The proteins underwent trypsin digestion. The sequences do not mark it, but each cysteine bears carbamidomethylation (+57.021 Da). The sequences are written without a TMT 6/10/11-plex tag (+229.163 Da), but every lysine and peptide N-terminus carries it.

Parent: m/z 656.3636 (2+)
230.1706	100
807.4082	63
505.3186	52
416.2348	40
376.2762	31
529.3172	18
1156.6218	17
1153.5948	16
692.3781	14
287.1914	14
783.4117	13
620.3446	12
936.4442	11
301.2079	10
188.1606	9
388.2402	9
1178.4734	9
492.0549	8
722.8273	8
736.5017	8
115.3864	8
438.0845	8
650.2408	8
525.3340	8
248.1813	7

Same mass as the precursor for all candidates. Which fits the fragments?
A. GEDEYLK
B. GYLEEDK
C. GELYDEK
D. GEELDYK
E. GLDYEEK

Chosen: C (GELYDEK). Count of matched b and y ions: 4 for A, 5 for B, 10 for C, 4 for D and 5 for E.

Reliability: firm, 99%
Fragment ions:
  230.1706 tag ion
  287.1914 b1
  376.2762 y1
  388.2402 a2
  416.2348 b2
  505.3186 y2
  529.3172 b3
  620.3446 y3
  692.3781 b4
  783.4117 y4
  807.4082 b5
  936.4442 b6